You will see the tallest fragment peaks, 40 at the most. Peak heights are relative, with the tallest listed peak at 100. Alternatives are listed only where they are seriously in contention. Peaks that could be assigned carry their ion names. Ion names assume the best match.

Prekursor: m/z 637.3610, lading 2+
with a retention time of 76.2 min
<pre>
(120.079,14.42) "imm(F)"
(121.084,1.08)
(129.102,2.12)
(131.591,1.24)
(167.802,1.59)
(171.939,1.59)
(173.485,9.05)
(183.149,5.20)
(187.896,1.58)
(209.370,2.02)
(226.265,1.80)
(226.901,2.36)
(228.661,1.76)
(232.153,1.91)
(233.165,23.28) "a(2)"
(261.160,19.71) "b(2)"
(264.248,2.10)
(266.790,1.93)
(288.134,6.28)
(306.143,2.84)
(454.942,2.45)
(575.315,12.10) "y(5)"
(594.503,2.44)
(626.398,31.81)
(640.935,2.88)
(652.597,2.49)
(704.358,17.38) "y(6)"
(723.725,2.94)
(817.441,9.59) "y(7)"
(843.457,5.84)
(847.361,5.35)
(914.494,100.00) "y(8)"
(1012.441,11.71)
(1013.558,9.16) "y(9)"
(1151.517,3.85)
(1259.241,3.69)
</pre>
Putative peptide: FLVPIESIERA [confident]
Explained intensity: 63%; Bonds covered: 5 of 10; Source protein: Endonuclease G, mitochondrial (ENDOG, Q14249); Taxon: Homo sapiens; Neutral mass: 1272.707 Da

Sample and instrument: The origin of the sample is Homo sapiens. Sample conditions: run type: fraction series; strain: SK-N-MC expressing HLA-A*02:01; material: cells; health: Ewing sarcoma; treatment: untreated; extract: HLA class I peptides (bb7.2 immunoprecipitation); fraction: 9. No enzymatic digestion preceded the measurement of these peptides. The mass spectrometer was Orbitrap Fusion.